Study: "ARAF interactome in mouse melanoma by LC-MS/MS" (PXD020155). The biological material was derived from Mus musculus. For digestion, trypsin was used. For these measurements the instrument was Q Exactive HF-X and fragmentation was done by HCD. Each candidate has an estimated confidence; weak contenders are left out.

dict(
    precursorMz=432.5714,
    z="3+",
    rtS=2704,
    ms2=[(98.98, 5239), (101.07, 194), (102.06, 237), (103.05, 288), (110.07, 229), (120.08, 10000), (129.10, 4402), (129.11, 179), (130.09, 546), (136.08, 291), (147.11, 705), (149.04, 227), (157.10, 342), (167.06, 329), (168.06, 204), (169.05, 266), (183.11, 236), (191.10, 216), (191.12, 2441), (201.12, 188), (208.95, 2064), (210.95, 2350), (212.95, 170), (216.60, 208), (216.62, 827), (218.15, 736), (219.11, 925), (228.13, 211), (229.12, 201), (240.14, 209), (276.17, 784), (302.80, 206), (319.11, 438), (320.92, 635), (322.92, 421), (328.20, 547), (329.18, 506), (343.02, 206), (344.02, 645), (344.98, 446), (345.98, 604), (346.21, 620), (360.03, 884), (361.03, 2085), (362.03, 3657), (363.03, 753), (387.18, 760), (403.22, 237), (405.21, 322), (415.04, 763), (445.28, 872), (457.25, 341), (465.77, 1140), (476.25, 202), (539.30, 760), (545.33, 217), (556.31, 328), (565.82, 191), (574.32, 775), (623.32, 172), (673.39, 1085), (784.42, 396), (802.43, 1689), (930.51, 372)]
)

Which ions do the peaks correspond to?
{"147.11": "y1", "218.15": "y2", "346.21": "y3", "445.28": "y4", "574.32": "y5", "673.39": "y6", "802.43": "y7", "465.77": "y8²⁺", "539.30": "y9²⁺", "219.11": "b2", "623.32": "b5", "129.10": "y1-H2O", "130.09": "y1-NH3", "201.12": "y2-NH3", "328.20": "y3-H2O", "329.18": "y3-NH3", "556.31": "y5-H2O", "784.42": "y7-H2O", "457.25": "y8-NH3²⁺", "565.82": "y10-H2O²⁺", "191.12": "a2", "228.13": "VQ internal", "229.12": "EV internal", "276.17": "FK internal", "405.21": "FKE internal", "101.07": "immonium Q", "102.06": "immonium E", "120.08": "immonium F"}

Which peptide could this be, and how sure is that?
1. FAFKEVEVQAK (near certain, 99%)

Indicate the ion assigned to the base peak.
The ion immonium F accounts for m/z 120.08: the immonium ion of phenylalanine.